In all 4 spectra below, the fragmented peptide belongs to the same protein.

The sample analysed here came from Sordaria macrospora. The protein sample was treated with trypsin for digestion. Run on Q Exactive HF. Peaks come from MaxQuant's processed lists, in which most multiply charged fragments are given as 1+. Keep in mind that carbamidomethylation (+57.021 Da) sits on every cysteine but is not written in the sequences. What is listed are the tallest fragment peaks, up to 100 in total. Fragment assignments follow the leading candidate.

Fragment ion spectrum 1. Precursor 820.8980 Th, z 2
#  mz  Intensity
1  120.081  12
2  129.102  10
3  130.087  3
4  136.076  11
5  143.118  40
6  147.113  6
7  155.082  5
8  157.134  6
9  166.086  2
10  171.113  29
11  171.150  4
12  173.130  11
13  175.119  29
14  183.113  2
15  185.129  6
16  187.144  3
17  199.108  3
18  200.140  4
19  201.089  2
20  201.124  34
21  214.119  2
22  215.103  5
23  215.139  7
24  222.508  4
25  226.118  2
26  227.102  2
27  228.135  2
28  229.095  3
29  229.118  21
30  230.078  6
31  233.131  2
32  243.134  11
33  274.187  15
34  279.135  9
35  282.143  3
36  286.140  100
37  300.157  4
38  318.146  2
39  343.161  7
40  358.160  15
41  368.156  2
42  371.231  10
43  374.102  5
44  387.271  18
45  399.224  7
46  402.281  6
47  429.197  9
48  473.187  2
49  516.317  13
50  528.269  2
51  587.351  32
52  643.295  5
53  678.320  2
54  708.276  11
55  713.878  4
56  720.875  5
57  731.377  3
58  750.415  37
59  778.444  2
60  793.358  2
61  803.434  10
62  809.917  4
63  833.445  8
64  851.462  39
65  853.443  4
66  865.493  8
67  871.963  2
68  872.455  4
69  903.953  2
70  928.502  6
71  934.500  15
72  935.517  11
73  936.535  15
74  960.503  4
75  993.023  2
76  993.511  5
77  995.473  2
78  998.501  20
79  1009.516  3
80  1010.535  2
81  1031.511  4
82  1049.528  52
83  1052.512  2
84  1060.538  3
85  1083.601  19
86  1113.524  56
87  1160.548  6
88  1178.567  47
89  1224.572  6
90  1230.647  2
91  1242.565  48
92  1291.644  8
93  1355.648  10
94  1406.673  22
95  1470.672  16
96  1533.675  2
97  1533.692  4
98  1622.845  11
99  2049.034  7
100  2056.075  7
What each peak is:
| m/z | ion |
|---|---|
| 136.076 | imm(Y) |
| 143.118 | a2 |
| 171.113 | b2 |
| 175.119 | y1 |
| 201.089 | int(AE) |
| 201.124 | int(DL-CO) |
| 215.103 | int(VD) |
| 215.139 | int(LE-CO) |
| 229.118 | int(DL) |
| 243.134 | int(LE) |
| 274.187 | y2 |
| 286.140 | b3 |
| 358.160 | int(DLE) |
| 371.231 | a4 |
| 387.271 | y3 |
| 399.224 | b4 |
| 473.187 | int(DLED) |
| 516.317 | y4 |
| 528.269 | b5 |
| 587.351 | y5 |
| 643.295 | b6 |
| 750.415 | y6 |
| 833.445 | y7-H2O |
| 851.462 | y7 |
| 934.500 | y8-CH4SO |
| 998.501 | y8 |
| 1049.528 | y9-CH4SO |
| 1113.524 | y9 |
| 1178.567 | y10-CH4SO |
| 1242.565 | y10 |
| 1355.648 | y11 |
| 1406.673 | y12-CH4SO |
| 1470.672 | y12 |
Peptide call: AVDLEDM[Oxidation]TYAEIVR
Probability correct: 99%

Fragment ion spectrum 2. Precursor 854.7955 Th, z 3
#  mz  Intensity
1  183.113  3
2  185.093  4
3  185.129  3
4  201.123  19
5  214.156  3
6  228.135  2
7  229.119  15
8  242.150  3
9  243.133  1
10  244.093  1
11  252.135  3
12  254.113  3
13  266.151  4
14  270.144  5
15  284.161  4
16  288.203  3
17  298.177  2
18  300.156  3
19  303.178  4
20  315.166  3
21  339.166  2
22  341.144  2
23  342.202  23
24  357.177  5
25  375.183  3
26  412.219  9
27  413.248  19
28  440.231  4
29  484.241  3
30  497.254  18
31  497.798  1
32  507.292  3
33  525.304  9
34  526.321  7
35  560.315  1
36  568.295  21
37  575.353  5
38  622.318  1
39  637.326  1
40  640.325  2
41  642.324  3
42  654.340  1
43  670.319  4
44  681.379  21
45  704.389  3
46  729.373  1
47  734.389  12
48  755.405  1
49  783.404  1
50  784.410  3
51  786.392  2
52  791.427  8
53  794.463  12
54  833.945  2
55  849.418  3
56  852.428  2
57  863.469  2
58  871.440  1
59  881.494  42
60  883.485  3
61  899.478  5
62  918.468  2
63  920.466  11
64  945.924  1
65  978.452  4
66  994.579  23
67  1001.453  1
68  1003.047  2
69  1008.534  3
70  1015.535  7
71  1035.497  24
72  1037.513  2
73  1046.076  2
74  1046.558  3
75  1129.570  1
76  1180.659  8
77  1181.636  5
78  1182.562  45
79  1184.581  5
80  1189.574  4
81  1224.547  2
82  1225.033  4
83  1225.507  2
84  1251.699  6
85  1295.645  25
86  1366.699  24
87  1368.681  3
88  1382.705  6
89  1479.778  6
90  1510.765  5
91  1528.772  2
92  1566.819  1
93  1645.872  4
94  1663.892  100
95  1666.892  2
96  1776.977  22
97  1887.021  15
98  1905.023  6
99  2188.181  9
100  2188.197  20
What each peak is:
| m/z | ion |
|---|---|
| 183.113 | b2-H2O |
| 185.093 | int(SP) |
| 185.129 | int(LA) |
| 201.123 | b2 |
| 214.156 | int(QL-CO) |
| 228.135 | int(VQ) |
| 229.119 | int(LD) |
| 242.150 | int(QL) |
| 266.151 | int(PSV-H2O) |
| 270.144 | b3-H2O |
| 284.161 | int(PSV) |
| 298.177 | int(LPS) |
| 300.156 | int(LDA) |
| 303.178 | y2 |
| 315.166 | int(SVQ) |
| 357.177 | b4-H2O |
| 375.183 | b4 |
| 412.219 | int(PSVQ) |
| 440.231 | y3 |
| 484.241 | int(PSLDA) |
| 497.254 | y4 |
| 497.798 | y9(2+) |
| 525.304 | int(PSVQL) |
| 568.295 | y5 |
| 640.325 | b7-H2O |
| 670.319 | int(PSLDAW) |
| 681.379 | y6 |
| 786.392 | b8 |
| 794.463 | y7 |
| 863.469 | y8-H2O |
| 881.494 | y8 |
| 899.478 | b9 |
| 994.579 | y9 |
| 1046.076 | y19(2+) |
| 1180.659 | y10 |
| 1181.636 | y22(2+) |
| 1251.699 | y11 |
| 1366.699 | y12 |
| 1382.705 | b14 |
| 1479.778 | y13 |
| 1566.819 | y14 |
| 1645.872 | y15-H2O |
| 1663.892 | y15 |
| 1776.977 | y16 |
| 1887.021 | y17-H2O |
| 1905.023 | y17 |
| 2188.181 | y20 |
Peptide call: LSSSPSVQLPSLDAWLSLLAGHQR
Probability correct: 99%

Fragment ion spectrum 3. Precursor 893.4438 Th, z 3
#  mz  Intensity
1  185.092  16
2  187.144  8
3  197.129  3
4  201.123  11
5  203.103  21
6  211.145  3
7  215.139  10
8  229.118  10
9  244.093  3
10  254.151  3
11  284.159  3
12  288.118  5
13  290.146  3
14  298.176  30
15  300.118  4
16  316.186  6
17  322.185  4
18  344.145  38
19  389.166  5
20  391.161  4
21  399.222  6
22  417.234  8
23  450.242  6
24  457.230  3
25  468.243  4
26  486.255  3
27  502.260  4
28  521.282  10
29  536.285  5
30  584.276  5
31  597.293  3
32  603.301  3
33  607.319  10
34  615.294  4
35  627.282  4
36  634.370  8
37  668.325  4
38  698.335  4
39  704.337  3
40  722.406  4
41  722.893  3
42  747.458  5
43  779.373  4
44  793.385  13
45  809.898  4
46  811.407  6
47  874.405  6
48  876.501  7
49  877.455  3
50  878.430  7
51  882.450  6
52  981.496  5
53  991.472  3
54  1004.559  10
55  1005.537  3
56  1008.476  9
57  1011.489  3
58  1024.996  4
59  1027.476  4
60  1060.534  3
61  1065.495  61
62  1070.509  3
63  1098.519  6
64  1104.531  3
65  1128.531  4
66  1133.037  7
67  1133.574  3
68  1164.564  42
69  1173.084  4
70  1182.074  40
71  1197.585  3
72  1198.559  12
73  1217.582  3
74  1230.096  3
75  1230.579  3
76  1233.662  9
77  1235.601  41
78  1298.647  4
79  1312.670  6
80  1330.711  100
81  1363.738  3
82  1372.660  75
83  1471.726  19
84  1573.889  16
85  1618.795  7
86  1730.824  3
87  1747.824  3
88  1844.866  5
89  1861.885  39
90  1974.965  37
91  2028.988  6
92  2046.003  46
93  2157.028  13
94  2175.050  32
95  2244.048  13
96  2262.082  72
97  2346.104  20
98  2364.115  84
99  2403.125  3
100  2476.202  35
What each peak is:
| m/z | ion |
|---|---|
| 185.092 | b2-H2O |
| 187.144 | int(TI-CO) |
| 197.129 | int(TI-H2O) |
| 203.103 | b2 |
| 215.139 | int(TI) |
| 244.093 | int(NE) |
| 288.118 | int(SEA) |
| 290.146 | y2 |
| 298.176 | b3-H2O |
| 316.186 | b3 |
| 389.166 | int(TSEA) |
| 391.161 | int(NEF) |
| 399.222 | b4-H2O |
| 417.234 | b4 |
| 486.255 | b5-H2O |
| 536.285 | y4 |
| 607.319 | y5 |
| 615.294 | b6-H2O |
| 793.385 | y7 |
| 809.898 | y15(2+) |
| 1008.476 | y9 |
| 1065.495 | y10 |
| 1164.564 | y11 |
| 1182.074 | y22(2+) |
| 1217.582 | y12-H2O |
| 1230.096 | y23-NH3(2+) |
| 1235.601 | y12 |
| 1372.660 | y13 |
| 1471.726 | y14 |
| 1618.795 | y15 |
| 1730.824 | y16-NH3 |
| 1747.824 | y16 |
| 1844.866 | y17-NH3 |
| 1861.885 | y17 |
| 1974.965 | y18 |
| 2028.988 | y19-NH3 |
| 2046.003 | y19 |
| 2157.028 | y20-H2O |
| 2175.050 | y20 |
| 2244.048 | y21-H2O |
| 2262.082 | y21 |
| 2346.104 | y22-NH3 |
| 2476.202 | y23 |
Peptide call: TTITSEAINEFVHAVGNTGEAFVDR
Probability correct: 99%

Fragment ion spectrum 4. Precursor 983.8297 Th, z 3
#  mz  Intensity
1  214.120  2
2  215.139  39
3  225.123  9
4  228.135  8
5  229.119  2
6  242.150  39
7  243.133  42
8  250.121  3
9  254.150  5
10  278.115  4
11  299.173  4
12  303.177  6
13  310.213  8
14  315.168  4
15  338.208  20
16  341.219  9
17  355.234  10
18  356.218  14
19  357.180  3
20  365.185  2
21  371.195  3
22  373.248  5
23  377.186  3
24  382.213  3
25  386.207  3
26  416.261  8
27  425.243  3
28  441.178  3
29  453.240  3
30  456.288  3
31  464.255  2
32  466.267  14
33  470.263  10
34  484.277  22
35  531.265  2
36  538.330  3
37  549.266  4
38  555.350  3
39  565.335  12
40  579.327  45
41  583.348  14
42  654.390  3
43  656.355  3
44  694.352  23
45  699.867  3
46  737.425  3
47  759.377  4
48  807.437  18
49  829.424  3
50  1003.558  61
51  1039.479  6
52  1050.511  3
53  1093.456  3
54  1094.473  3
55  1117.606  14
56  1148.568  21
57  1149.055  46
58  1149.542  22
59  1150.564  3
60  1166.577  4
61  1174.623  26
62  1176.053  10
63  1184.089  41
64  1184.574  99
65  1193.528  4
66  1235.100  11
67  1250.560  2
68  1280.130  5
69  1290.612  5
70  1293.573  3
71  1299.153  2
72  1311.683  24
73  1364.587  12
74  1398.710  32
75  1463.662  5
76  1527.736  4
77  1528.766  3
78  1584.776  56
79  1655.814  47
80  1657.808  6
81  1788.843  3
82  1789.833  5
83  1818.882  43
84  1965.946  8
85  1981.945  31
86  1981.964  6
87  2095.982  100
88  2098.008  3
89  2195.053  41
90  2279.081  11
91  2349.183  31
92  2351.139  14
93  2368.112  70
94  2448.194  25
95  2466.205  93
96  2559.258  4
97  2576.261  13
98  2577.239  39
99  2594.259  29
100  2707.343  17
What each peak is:
| m/z | ion |
|---|---|
| 214.120 | int(VN) |
| 215.139 | a2 |
| 225.123 | b2-H2O |
| 228.135 | int(QV) |
| 229.119 | int(ID) |
| 242.150 | int(IQ) |
| 243.133 | b2 |
| 250.121 | int(NY-CO) |
| 278.115 | int(NY) |
| 299.173 | int(QVA) |
| 303.177 | y2 |
| 310.213 | int(PVI) |
| 315.168 | int(TVN) |
| 338.208 | b3-H2O |
| 341.219 | int(IQV) |
| 355.234 | int(IIQ) |
| 356.218 | b3 |
| 386.207 | int(ATVN) |
| 416.261 | y3 |
| 425.243 | int(PVID) |
| 441.178 | int(NYY) |
| 466.267 | b4-H2O |
| 484.277 | b4 |
| 555.350 | a5 |
| 565.335 | b5-H2O |
| 579.327 | y4 |
| 583.348 | b5 |
| 654.390 | b6 |
| 694.352 | y5 |
| 699.867 | y12(2+) |
| 737.425 | b7-H2O |
| 807.437 | y6 |
| 1003.558 | y8 |
| 1039.479 | y18-H2O(2+) |
| 1117.606 | y9 |
| 1148.568 | y20(2+) |
| 1174.623 | y10 |
| 1184.089 | y21(2+) |
| 1311.683 | y11 |
| 1398.710 | y12 |
| 1527.736 | y13 |
| 1584.776 | y14 |
| 1655.814 | y15 |
| 1818.882 | y16 |
| 1981.945 | y17 |
| 2095.982 | y18 |
| 2195.053 | y19 |
| 2279.081 | y20-NH3 |
| 2448.194 | y22-H2O |
| 2466.205 | y22 |
| 2576.261 | y23-H2O |
| 2577.239 | y23-NH3 |
| 2594.259 | y23 |
| 2707.343 | y24 |
Peptide call: EIIQVATVNYYAGESHGNPVIDYLQR
Probability correct: 99%

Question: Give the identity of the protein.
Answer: Fatty acid synthase subunit beta (SMACR_00840, A0A8S8ZKQ6).